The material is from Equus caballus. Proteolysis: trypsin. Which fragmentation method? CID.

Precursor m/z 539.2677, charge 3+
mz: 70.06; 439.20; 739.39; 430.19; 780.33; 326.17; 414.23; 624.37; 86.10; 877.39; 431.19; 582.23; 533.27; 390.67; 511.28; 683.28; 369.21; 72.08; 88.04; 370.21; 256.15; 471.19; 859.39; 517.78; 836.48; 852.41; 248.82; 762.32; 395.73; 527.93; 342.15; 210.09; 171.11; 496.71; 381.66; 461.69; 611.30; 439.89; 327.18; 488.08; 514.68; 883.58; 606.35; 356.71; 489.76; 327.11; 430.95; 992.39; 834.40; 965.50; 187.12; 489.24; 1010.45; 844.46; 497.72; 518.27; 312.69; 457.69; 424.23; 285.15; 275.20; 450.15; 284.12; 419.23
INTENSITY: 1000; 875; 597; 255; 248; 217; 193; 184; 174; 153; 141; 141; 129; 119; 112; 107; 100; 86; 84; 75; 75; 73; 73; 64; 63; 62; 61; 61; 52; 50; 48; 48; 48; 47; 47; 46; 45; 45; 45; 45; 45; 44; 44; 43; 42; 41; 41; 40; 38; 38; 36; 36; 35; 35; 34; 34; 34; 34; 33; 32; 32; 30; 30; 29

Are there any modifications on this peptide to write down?
Yes, it carries carbamidomethylation on C13.

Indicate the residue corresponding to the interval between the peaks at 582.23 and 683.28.
The difference is 101.05, which corresponds to threonine (T), residue mass 101.05.

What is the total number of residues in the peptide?
Residue count: 15.

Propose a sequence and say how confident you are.
KGEVPIDPPTGMC[Carbamidomethyl]SK
Certainty: very strong, 99%

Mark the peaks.
70.06 imm. P, 72.08 imm. V, 86.10 imm. L/I, 88.04 imm. D, 256.15 b5++, 312.69 b6++, 326.17 int. EVP, 342.15 y6++, 370.21 b7++, 381.66 y7-H2O++, 390.67 y7++, 414.23 b4+, 430.19 y8-H2O++, 439.20 y8++, 450.15 int. TGMC[Carbamidomethyl], 496.71 y9++, 511.28 b5+, 517.78 b10++, 533.27 precursor-H2O+++, 582.23 y5+, 606.35 b6-H2O+, 624.37 b6+, 683.28 y6+, 739.39 b7+, 762.32 y7-H2O+, 780.33 y7+, 859.39 y8-H2O+, 877.39 y8+

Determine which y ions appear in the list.
y5, y6, y7, y8 and y9.

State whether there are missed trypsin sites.
1: after K1.